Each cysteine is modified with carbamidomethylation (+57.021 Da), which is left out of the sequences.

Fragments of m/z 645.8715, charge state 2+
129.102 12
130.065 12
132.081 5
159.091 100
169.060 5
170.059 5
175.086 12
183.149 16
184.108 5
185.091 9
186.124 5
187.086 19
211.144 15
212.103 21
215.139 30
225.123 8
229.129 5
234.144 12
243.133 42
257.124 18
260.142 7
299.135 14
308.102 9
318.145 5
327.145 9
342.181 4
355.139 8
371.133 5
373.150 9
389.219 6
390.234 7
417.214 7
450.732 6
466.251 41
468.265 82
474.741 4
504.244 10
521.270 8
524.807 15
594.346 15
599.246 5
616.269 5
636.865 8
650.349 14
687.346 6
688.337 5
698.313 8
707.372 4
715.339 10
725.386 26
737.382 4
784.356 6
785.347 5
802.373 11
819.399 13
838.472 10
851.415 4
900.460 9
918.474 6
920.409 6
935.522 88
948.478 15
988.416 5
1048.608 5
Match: ELLPIMKPHGR
Certainty: confident, 99%
Calculated monoisotopic mass: 1289.7278 Da | Bonds covered: 6 of 10 | Order taken from the database: E1-L2, P8-R11
Matched peaks:
129.102 12 ?
130.065 12 ?
132.081 5 ?
159.091 100 ?
169.060 5 ?
170.059 5 ?
175.086 12 ?
183.149 16 int(LP-CO)
184.108 5 ?
185.091 9 ?
186.124 5 ?
187.086 19 ?
211.144 15 int(LP)
212.103 21 ?
215.139 30 a2
225.123 8 b2-H2O
229.129 5 ?
234.144 12 ?
243.133 42 b2
257.124 18 ?
260.142 7 int(MK)
299.135 14 ?
308.102 9 ?
318.145 5 ?
327.145 9 ?
342.181 4 int(PIM)
355.139 8 ?
371.133 5 ?
373.150 9 ?
389.219 6 ?
390.234 7 ?
417.214 7 ?
450.732 6 ?
466.251 41 y4
468.265 82 y8++
474.741 4 ?
504.244 10 ?
521.270 8 ?
524.807 15 y9++
594.346 15 y5
599.246 5 ?
616.269 5 ?
636.865 8 precursor-H2O++
650.349 14 ?
687.346 6 ?
688.337 5 ?
698.313 8 ?
707.372 4 ?
715.339 10 ?
725.386 26 y6
737.382 4 ?
784.356 6 ?
785.347 5 ?
802.373 11 ?
819.399 13 ?
838.472 10 y7
851.415 4 ?
900.460 9 ?
918.474 6 ?
920.409 6 ?
935.522 88 y8
948.478 15 ?
988.416 5 ?
1048.608 5 y9

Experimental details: Source species: Homo sapiens. The technique used to fragment the peptides was HCD.